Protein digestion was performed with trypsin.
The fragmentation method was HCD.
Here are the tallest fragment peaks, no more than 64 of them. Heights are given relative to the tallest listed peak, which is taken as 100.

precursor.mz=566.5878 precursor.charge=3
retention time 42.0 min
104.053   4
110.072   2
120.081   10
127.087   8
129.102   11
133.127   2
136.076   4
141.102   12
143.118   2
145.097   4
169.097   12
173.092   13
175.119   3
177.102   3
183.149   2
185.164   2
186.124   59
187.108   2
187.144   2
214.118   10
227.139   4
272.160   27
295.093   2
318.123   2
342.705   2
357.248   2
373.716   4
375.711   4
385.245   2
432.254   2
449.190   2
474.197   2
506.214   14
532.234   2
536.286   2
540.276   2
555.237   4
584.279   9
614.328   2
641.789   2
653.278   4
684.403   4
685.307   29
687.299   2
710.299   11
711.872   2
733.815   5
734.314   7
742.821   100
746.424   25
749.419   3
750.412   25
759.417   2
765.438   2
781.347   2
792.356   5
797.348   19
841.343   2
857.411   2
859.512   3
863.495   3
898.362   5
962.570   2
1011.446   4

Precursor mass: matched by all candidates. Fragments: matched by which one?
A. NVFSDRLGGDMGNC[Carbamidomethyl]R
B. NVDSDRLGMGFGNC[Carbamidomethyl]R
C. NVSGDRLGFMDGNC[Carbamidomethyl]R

B, peptide NVDSDRLGMGFGNC[Carbamidomethyl]R.

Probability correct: 99%
Annotated peaks: 104.05 (M immonium) | 120.08 (F immonium) | 175.12 (y1) | 186.12 (a2) | 214.12 (b2) | 318.12 (y2-NH3) | 449.19 (y3) | 474.20 (int DSDR) | 506.21 (y4) | 584.28 (y10++) | 641.79 (y11++) | 653.28 (y5) | 685.31 (y12++) | 687.30 (b6) | 710.30 (y6) | 733.82 (y13-H2O++) | 734.31 (y13-NH3++) | 742.82 (y13++) | 792.36 (y14++) | 841.34 (y7) | 857.41 (b8) | 898.36 (y8) | 1011.45 (y9)